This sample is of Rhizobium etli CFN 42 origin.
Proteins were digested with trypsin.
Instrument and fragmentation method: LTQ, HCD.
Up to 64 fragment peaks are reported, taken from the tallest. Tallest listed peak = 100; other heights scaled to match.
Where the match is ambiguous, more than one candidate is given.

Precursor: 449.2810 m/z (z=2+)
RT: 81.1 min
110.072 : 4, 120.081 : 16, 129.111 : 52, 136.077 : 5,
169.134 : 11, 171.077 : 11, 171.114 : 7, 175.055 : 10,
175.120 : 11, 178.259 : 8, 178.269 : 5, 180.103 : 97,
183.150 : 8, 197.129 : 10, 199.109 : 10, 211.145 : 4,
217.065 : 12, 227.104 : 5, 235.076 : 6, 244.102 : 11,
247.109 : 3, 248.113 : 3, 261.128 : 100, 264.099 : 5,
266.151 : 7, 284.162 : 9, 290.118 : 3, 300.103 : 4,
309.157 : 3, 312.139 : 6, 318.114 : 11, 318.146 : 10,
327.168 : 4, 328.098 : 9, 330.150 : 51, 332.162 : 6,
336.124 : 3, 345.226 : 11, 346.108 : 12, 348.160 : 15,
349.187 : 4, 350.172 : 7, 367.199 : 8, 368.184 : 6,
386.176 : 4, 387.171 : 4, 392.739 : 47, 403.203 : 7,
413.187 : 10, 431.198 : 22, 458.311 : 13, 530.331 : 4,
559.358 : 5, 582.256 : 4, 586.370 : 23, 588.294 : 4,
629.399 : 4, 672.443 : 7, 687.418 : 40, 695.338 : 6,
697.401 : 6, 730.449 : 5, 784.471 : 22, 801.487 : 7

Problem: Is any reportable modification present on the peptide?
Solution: None.

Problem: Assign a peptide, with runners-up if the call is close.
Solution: LPTQIGLR
Confidence: very high, 99%
Competing matches: none

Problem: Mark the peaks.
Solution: {"175.120": "y1", "183.150": "a2", "211.145": "b2", "309.157": "internal-PTQ-H2O", "327.168": "internal-PTQ", "345.226": "y3", "392.739": "y7++", "458.311": "y4", "586.370": "y5", "687.418": "y6", "784.471": "y7"}

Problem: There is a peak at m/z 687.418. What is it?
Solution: m/z 687.418 is assigned as y6, that is, the last 6 residues (TQIGLR), charge 1+.

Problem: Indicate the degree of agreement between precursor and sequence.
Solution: +3.4 ppm, based on a calculated m/z of 449.2795.

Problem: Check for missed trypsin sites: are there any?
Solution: Count: 0.

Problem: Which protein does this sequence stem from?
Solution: Heat-inducible transcription repressor HrcA (hrcA, B3PZA3), residues 78 to 85.